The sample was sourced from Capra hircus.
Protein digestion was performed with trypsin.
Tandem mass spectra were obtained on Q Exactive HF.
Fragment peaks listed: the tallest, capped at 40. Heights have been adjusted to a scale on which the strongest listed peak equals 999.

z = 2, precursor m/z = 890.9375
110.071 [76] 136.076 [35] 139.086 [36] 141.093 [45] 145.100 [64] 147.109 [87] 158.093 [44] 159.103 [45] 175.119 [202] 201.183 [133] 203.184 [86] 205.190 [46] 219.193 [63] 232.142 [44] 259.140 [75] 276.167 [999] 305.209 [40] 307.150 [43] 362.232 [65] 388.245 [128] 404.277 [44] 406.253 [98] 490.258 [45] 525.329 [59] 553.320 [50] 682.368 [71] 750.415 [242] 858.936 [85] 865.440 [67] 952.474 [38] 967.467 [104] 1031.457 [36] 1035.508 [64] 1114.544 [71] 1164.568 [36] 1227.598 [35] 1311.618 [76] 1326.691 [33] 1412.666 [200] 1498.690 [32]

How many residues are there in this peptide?
12 residues in total.

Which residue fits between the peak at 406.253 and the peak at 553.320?
The step is 147.067; phenylalanine (F) has residue mass 147.068 and matches it.

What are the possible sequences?
[iTRAQ8plex]-TFEM[Oxidation]SDFIVDTR (prob. 99%)

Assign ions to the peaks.
158.093: y1-NH3
175.119: y1
259.140: y2-NH3
276.167: y2
406.253: b1
490.258: y4
525.329: a2
553.320: b2
682.368: b3
750.415: y6
858.936: precursor-CH4SO++
865.440: y7
952.474: y8
967.467: b6-CH4SO
1031.457: b6
1035.508: y9-CH4SO
1311.618: y11-CH4SO
1326.691: b9-CH4SO

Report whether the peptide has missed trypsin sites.
Missed cleavages: none.

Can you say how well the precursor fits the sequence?
Error in ppm: -2.9 (calculated m/z 890.9401).

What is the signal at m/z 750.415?
That's y6 at m/z 750.415, in other words the last 6 residues (FIVDTR), charge 1+.